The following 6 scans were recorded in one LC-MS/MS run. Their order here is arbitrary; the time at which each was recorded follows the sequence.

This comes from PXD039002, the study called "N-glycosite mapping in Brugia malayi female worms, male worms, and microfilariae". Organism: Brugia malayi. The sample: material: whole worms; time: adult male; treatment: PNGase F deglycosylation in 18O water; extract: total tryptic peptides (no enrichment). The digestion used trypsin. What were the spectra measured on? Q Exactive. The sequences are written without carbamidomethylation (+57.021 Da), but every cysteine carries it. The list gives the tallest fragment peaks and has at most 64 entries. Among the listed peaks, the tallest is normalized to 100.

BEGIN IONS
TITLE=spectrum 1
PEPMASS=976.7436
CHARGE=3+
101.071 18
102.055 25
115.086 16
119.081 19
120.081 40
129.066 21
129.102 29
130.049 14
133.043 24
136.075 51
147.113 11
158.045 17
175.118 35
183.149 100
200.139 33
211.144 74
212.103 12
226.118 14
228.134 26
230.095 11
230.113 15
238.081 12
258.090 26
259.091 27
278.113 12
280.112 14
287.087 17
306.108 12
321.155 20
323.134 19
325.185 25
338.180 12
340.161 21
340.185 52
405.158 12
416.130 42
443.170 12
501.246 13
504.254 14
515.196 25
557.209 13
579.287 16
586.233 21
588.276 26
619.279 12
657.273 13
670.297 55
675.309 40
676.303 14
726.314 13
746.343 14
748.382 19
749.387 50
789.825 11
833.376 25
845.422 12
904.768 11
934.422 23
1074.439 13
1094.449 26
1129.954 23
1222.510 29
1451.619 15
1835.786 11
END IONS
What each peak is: 175.118 y1 +R | 338.180 y2 +Y | 501.246 y3 +Y | 588.276 y4 +S | 675.309 y5 +S | 746.343 y6 +A | 833.376 y7 +S | 934.422 y8 +T | 1094.449 y9 +C | 1222.510 y10 +Q | 1451.619 y12 +TQ | 726.314 y12++ | 1129.954 y19++ | 212.103 b2 +NP | 340.161 b3 +Q | 557.209 b5 +GC | 670.297 b6 +I | 1074.439 b9 +PCF | 321.155 y2-NH3 | 323.134 b3-NH3 | 405.158 internal PCF | 443.170 internal PQGC | 101.071 imm Q | 120.081 imm F | 133.043 imm C(cam) | 136.075 imm Y
Best match: NPQGCIPCFCSGVTQQCTSASSYYR
Reliability: 99%
RT (min): 122.0

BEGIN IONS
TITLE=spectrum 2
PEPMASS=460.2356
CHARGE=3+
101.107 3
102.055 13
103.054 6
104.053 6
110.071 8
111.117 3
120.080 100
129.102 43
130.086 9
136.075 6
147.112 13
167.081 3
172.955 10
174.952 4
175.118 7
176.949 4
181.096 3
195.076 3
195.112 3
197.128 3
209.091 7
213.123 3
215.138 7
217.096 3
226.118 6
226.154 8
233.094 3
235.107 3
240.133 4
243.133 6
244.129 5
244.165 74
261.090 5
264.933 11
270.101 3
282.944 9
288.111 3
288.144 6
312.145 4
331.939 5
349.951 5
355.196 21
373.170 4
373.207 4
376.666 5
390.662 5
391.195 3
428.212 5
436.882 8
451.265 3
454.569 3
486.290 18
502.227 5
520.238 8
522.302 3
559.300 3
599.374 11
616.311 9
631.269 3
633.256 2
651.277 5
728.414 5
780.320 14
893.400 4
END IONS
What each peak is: 147.112 y1 +K | 244.165 y2 +P | 373.207 y3 +E | 486.290 y4 +L | 599.374 y5 +I | 728.414 y6 +E | 616.311 y10++ | 391.195 b3 +FDK | 520.238 b4 +E | 651.277 b5 +M | 780.320 b6 +E | 390.662 b6++ | 893.400 b7 +I | 129.102 y1-H2O | 130.086 y1-NH3 | 226.154 y2-H2O | 355.196 y3-H2O | 502.227 b4-H2O | 235.107 a2 | 215.138 internal EI-CO | 233.094 internal EM-CO | 243.133 internal EI | 244.129 internal DK | 261.090 internal EM | 373.170 internal DKE | 101.107 imm K | 102.055 imm E | 104.053 imm M | 120.080 imm F
Best match: FDKEMEILEPK
Reliability: 99%
RT (min): 144.4

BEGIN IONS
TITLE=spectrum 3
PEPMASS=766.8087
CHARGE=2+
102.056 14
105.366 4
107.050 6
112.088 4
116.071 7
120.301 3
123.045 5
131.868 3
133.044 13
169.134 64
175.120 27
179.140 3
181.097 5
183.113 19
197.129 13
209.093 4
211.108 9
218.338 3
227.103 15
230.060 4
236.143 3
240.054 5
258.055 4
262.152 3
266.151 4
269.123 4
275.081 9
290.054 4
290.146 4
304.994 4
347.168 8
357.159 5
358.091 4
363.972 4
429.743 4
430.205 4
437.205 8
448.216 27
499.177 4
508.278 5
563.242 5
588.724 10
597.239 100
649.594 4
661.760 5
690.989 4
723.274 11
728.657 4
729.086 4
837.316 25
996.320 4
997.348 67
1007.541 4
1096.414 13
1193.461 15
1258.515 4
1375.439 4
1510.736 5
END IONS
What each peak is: 175.120 y1 +R | 290.146 y2 +D | 347.168 y3 +G | 448.216 y4 +T | 563.242 y5 +D | 723.274 y6 +C | 837.316 y7 +N | 997.348 y8 +C | 499.177 y8++ | 1096.414 y9 +V | 1193.461 y10 +P | 597.239 y10++ | 661.760 y11++ +E | 211.108 b2 +(-17.03)-QV | 437.205 b4 +EP | 430.205 y4-H2O | 588.724 y10-NH3++ | 183.113 a2 | 169.134 internal PV-CO | 197.129 internal PV | 209.093 internal EP-H2O | 227.103 internal EP | 275.081 internal CN | 357.159 internal PVC | 102.056 imm E | 112.088 imm R-NH3 | 133.044 imm C(cam)
Best match: (-17.03)-QVEPVCNCDTGDR
Reliability: 99%
RT (min): 63.7

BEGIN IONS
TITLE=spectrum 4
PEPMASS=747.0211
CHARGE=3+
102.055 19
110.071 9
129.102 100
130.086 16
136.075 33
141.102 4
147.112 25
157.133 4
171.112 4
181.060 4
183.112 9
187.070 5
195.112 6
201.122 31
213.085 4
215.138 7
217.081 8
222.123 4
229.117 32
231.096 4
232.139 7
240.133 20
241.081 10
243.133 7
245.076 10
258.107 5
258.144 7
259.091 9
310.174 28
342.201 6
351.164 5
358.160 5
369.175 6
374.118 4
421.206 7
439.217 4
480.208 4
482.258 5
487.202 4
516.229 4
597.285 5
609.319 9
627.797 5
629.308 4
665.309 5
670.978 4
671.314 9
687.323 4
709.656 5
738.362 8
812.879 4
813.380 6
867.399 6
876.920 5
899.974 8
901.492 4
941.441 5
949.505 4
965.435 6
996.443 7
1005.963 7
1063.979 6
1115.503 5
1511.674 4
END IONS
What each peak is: 147.112 y1 +K | 310.174 y2 +Y | 439.217 y3 +E | 609.319 y5 +GL | 738.362 y6 +E | 867.399 y7 +E | 996.443 y8 +E | 1511.674 y12 | 812.879 y13++ +L | 876.920 y14++ +K | 941.441 y15++ +E | 1005.963 y16++ +E | 670.978 y16+++ | 229.117 b2 +LD | 358.160 b3 +E | 487.202 b4 +E | 1115.503 b9 | 965.435 b16++ | 129.102 y1-H2O | 130.086 y1-NH3 | 421.206 y3-H2O | 597.285 b5-H2O | 201.122 a2 | 171.112 internal GL | 187.070 internal EG | 215.138 internal LE-CO | 217.081 internal DE-CO | 231.096 internal EE-CO | 240.133 internal EK-H2O | 241.081 internal EE-H2O | 243.133 internal LE | 245.076 internal DE | 258.144 internal EK | 259.091 internal EE | 374.118 internal DEE | 516.229 internal EEEK | 102.055 imm E | 136.075 imm Y | 671.314 y16+++ 13C | 813.380 y13++ 13C
Best match: LDEEKLEEEKEEEGLEYK
Reliability: 99%
RT (min): 142.6

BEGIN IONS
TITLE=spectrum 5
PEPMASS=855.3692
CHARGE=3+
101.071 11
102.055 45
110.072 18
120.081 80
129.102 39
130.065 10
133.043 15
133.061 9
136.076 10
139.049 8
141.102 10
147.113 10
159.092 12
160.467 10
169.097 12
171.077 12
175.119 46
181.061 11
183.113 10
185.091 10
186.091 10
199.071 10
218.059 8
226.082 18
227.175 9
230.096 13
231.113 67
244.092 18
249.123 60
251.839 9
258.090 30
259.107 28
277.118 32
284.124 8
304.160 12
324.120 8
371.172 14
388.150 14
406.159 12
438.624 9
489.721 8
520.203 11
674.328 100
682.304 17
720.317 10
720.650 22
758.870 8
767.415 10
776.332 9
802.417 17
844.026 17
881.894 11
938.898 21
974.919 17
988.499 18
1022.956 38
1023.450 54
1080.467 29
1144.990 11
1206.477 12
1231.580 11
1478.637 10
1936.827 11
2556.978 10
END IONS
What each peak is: 175.119 y1 +R | 304.160 y2 +E | 674.328 y5 +PCI | 802.417 y6 +K | 988.499 y7 +W | 1231.580 y9 +NE | 938.898 y15++ | 1022.956 y17++ +PA | 720.317 y18+++ +N | 277.118 b2 +EF | 406.159 b3 +E | 520.203 b4 +N | 259.107 b2-H2O | 388.150 b3-H2O | 102.055 a1 | 249.123 a2 | 141.102 internal PA-CO | 169.097 internal PA | 218.059 internal CG | 226.082 internal EN-H2O | 230.096 internal PC-CO | 244.092 internal EN | 258.090 internal PC | 284.124 internal PAD | 371.172 internal PCI | 101.071 imm Q | 120.081 imm F | 133.043 imm C(cam) | 159.092 imm W | 720.650 y18+++ 13C | 1023.450 y17++ 13C
Best match: EFENPADCGNQANEWKPCIER
Reliability: 99%
RT (min): 137.3

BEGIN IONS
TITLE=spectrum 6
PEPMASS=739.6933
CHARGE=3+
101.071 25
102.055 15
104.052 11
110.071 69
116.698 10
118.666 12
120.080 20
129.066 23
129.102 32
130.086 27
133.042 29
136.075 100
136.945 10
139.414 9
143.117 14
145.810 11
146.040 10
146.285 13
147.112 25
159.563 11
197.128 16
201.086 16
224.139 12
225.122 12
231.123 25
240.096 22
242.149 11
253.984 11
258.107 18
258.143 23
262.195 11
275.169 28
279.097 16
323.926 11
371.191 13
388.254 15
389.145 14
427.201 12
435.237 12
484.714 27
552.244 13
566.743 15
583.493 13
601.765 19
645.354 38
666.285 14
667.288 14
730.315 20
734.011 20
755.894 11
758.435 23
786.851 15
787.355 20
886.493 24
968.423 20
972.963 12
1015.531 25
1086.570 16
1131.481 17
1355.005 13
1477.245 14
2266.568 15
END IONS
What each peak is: 147.112 y1 +K | 275.169 y2 +Q | 388.254 y3 +L | 645.354 y5 +EQ | 758.435 y6 +I | 886.493 y7 +Q | 1015.531 y8 +E | 1086.570 y9 +A | 427.201 b7++ | 968.423 b8 +D | 484.714 b8++ | 1131.481 b9 +Y | 601.765 b10++ +A | 666.285 b11++ +E | 730.315 b12++ +Q | 786.851 b13++ +I | 129.102 y1-H2O | 130.086 y1-NH3 | 258.143 y2-NH3 | 435.237 y7-NH3++ | 734.011 p-NH3+++ | 201.086 internal AE | 240.096 internal EQ-H2O | 242.149 internal QI | 258.107 internal EQ | 279.097 internal DY | 371.191 internal EQI | 389.145 internal CLD | 101.071 imm Q | 102.055 imm E | 110.071 imm H | 133.042 imm C(cam) | 136.075 imm Y | 787.355 b13++ 13C
Best match: KHQDACLDYAEQIEQLQK
Reliability: 99%
RT (min): 151.2